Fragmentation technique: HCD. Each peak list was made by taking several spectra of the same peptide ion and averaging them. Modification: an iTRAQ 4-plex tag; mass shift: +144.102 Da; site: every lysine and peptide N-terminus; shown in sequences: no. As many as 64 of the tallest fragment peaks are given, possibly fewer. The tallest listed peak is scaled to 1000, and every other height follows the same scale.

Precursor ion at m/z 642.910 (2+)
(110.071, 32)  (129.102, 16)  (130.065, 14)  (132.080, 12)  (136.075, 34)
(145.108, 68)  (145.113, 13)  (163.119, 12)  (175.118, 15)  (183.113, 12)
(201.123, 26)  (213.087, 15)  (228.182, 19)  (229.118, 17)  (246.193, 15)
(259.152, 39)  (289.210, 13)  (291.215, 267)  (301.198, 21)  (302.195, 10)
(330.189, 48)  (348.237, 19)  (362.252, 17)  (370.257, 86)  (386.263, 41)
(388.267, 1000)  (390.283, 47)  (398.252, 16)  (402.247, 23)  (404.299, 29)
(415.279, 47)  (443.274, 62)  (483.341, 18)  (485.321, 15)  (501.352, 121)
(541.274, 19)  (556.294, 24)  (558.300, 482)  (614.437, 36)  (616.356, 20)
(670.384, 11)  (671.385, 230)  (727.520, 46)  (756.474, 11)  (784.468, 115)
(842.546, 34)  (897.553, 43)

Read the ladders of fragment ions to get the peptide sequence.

The neutral mass of the precursor (m/z 642.910, 2+) is 1283.805 Da.

y ladder (C-terminus first), start = water + proton (19.018):
y1 291.215: +272.197 = K(+144.10)
y2 388.267: +97.052 = P
y3 501.352: +113.085 = L/I
y4 614.437: +113.085 = L/I
y5 727.520: +113.083 = L/I
y6 842.546: +115.026 = D
From the last y ion to the intact peptide (MH+): 442.27 = a stretch of undetermined residues

Start at 1.007 (a proton) and follow the b series from the N-terminus:
b1 259.152: +258.145 = N with the terminal +144.10
b2 330.189: +71.037 = A
b3 443.274: +113.085 = L/I
b4 558.300: +115.026 = D
b5 671.385: +113.085 = L/I
b6 784.468: +113.083 = L/I
b7 897.553: +113.085 = L/I
Beyond the last b ion, up to the whole peptide (MH+, less water): 369.25 = maybe K(+144.10) + P; order not shown

Result: NALDLLLPK, 1283.806 Da (calculated). The masses do not tell L from I, so that choice is not read from the ladders.

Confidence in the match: 99%
Fragment ions: cleaved tag at 145.108, int LD-28 at 201.123, int LD at 229.118, b1 at 259.152, y1 at 291.215, a2 at 302.195, b2 at 330.189, y2-18 at 370.257, y2 at 388.267, a3 at 415.279, b3 at 443.274, y3-18 at 483.341, y3 at 501.352, b4-17 at 541.274, b4 at 558.300, y4 at 614.437, b5 at 671.385, y5 at 727.520, a6 at 756.474, b6 at 784.468, y6 at 842.546, b7 at 897.553